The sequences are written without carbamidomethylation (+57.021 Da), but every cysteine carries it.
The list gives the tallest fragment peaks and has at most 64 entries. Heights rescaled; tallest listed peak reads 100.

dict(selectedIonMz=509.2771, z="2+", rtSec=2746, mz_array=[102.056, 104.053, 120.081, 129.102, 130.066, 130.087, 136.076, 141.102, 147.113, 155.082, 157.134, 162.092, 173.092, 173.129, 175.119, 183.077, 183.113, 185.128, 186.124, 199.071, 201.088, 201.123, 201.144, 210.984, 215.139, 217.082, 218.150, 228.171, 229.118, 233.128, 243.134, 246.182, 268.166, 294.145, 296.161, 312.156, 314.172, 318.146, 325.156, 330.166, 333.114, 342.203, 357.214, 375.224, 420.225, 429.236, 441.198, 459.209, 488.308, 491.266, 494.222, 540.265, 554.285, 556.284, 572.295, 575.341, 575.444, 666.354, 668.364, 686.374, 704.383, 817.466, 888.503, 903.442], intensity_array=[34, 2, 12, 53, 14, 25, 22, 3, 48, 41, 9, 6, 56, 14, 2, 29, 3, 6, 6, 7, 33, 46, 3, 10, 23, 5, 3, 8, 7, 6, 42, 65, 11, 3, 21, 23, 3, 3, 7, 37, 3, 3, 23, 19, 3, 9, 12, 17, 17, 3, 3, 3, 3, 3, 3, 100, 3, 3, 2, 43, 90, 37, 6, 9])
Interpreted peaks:
| m/z | ion |
|---|---|
| 147.113 | y1 |
| 246.182 | y2 |
| 375.224 | y3 |
| 488.308 | y4 |
| 575.341 | y5 |
| 704.383 | y6 |
| 817.466 | y7 |
| 888.503 | y8 |
| 201.088 | b2 |
| 314.172 | b3 |
| 129.102 | y1-18 |
| 130.087 | y1-17 |
| 228.171 | y2-18 |
| 357.214 | y3-18 |
| 686.374 | y6-18 |
| 183.077 | b2-18 |
| 296.161 | b3-18 |
| 102.056 | a1 |
| 173.092 | a2 |
| 157.134 | internal AL-28 |
| 173.129 | internal SL-28 |
| 183.113 | internal SL-18 |
| 185.128 | internal AL |
| 199.071 | internal ES-18 |
| 201.123 | internal SL |
| 215.139 | internal LE-28 |
| 217.082 | internal ES |
| 229.118 | internal EV |
| 243.134 | internal LE |
| 312.156 | internal LES-18 |
| 330.166 | internal LES |
| 342.203 | internal LEV |
| 429.236 | internal SLEV |
| 459.209 | internal ESLE |
Putative peptide: EALESLEVK
ID confidence: secure, 99%
Modifications: none | Elemental formula: C44H76N10O17 | Calculated mass: 1016.5390 Da | Mass error: +0.6 ppm | Protein: Pyridoxal phosphate-dependent transferase (CD630_23820, Q181W7) | Location: 408-416 | Measured neutral mass: 1016.540 Da

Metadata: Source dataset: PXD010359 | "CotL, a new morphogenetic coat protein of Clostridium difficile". Species of origin: Clostridioides difficile 630. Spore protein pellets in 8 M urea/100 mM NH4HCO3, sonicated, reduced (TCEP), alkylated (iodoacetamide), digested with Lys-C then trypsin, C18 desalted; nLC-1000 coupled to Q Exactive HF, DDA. The sample: strain: 630; material: spores; extract: total spore proteins, urea 8 M. Protein cleavage by trypsin. Fragment spectra were generated by HCD and measured on Q Exactive HF.